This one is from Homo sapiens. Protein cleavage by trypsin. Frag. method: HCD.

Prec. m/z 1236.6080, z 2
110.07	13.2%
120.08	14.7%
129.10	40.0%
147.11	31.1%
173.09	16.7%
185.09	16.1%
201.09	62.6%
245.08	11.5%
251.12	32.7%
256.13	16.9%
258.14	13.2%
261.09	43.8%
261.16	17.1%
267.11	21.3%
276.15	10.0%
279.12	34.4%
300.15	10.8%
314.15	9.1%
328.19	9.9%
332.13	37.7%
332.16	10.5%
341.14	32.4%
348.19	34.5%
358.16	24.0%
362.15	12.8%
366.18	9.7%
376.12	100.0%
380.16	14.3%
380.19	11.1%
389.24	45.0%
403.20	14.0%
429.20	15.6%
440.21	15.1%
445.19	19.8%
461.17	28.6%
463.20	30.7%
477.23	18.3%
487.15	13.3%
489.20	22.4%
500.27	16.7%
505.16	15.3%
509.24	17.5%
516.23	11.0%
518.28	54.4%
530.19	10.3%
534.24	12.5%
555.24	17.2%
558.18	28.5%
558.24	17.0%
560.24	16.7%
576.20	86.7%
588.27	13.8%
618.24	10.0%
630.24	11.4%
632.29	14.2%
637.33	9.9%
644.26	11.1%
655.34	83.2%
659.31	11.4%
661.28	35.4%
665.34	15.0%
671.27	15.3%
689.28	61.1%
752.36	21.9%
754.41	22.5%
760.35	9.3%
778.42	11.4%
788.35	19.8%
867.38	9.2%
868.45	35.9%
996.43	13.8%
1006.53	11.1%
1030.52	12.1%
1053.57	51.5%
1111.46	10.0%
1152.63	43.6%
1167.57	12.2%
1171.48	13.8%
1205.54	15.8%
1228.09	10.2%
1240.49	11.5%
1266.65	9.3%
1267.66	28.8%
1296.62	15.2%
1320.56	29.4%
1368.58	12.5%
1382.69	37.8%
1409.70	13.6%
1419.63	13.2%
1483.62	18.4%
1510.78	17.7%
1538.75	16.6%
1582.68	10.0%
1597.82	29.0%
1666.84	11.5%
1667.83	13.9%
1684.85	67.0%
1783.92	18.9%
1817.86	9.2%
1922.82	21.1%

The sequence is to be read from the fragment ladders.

The neutral mass is 2471.201 Da for the 2+ precursor at m/z 1236.6080.

Here is the y series, read from the C-terminus and starting from water plus a proton (19.018):
y1 147.11: +128.09 = K
y2 276.15: +129.04 = E
y3 389.24: +113.09 = L/I
y4 518.28: +129.04 = E
y5 655.34: +137.06 = H
y6 754.41: +99.07 = V
y7 868.45: +114.04 = N
y9 1053.57: +185.12 = a gap (could be G + K, in either order)
y10 1152.63: +99.06 = V
y11 1267.66: +115.03 = D
y12 1382.69: +115.03 = D
y13 1510.78: +128.09 = K
y14 1597.82: +87.04 = S
y15 1684.85: +87.03 = S
y16 1783.92: +99.07 = V
Whole peptide (MH+) minus the last y ion: 688.29 = a gap, not read here

Beginning at a proton (1.007), read the b ions from the N-terminus:
b2 201.09: +200.08 = a gap (could be A + E, in either order)
b3 332.13: +131.04 = M
b4 461.17: +129.04 = E
b5 576.20: +115.03 = D
b6 689.28: +113.08 = L/I
b7 788.35: +99.07 = V
b? 1205.54: +417.19 = a gap, not read here
b? 1320.56: +115.02 = D
b? 1419.63: +99.07 = V
b? 1817.86: +398.23 = a gap, not read here

Result: [gap 200.08]MEDLVSSKDDV[gap 185.12]NVHELEK, incomplete where a mass is shown. Read L as L or I.

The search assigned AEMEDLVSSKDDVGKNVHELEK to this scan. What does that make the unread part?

- AE: calculated 200.080, observed 200.08
- GK: calculated 185.116, observed 185.12
Whole peptide: calculated 2471.185 Da, measured 2471.201.

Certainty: 99%
Fragment annotation:
110.07  imm H
129.10  y1-H2O+
147.11  y1+
173.09  a2+
201.09  b2+
245.08  int ED
258.14  y2-H2O+
261.09  int EM
267.11  int HE
276.15  y2+
328.19  int DLV
332.13  b3+
358.16  int EDL
366.18  int VHE
376.12  int MED
380.19  int HEL
389.24  y3+
461.17  b4+
489.20  int MEDL
500.27  y4-H2O+
505.16  int EMED
509.24  int HELE
518.28  y4+
558.18  b5-H2O+
576.20  b5+
637.33  y5-H2O+
655.34  y5+
661.28  a6+
671.27  b6-H2O+
689.28  b6+
754.41  y6+
760.35  a7+
788.35  b7+
868.45  y7+
1053.57  y9+
1152.63  y10+
1205.54  b11+
1228.09  parent-NH3++
1267.66  y11+
1320.56  b12+
1382.69  y12+
1419.63  b13+
1510.78  y13+
1597.82  y14+
1666.84  y15-H2O+
1667.83  y15-NH3+
1684.85  y15+
1783.92  y16+
1817.86  b17+